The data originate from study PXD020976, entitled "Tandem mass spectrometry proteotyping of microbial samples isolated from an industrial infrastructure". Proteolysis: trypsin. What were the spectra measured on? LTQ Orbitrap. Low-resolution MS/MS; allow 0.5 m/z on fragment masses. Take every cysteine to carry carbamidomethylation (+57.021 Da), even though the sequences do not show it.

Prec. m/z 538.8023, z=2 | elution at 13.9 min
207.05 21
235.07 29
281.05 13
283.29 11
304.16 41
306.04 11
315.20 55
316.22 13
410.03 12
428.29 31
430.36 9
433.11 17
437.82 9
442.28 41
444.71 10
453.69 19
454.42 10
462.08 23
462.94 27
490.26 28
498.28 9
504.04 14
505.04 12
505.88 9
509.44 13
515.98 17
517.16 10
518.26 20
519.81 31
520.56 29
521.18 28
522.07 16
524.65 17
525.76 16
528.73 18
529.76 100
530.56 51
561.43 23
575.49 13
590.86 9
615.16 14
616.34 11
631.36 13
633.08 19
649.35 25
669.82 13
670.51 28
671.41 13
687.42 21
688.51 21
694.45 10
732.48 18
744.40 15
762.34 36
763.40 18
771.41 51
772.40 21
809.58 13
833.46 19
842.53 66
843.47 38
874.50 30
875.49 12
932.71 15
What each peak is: 315.20 = y3 +PAK, 428.29 = y4 +L, 670.51 = y6 +EI, 771.41 = y7 +T, 842.53 = y8 +A, 235.07 = b2 +YA, 306.04 = b3 +A, 649.35 = b6 +TEI, 762.34 = b7 +L, 518.26 = b5-H2O, 631.36 = b6-H2O, 744.40 = b7-H2O, 207.05 = a2, 529.76 = p-H2O++, 671.41 = y6 M+1, 763.40 = b7 M+1, 772.40 = y7 M+1, 843.47 = y8 M+1
Possible identities:
#1 YAATEILPAK, probability 0.99
PTMs: none; Chemical formula: C50H81N11O15; Calculated monoisotopic mass: 1075.5914 Da; Precursor mass error: -1.2 ppm; Share of listed intensity explained: 41%; Backbone bonds with an ion: 5 of 9; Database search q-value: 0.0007; From protein: Large ribosomal subunit protein uL22 (LEL_04319, A0A168H9U3); Location: 4-13; Precursor neutral mass: 1075.590 Da; Residues whose order the peaks leave open: Y1-A2, E5-I6, P8-K10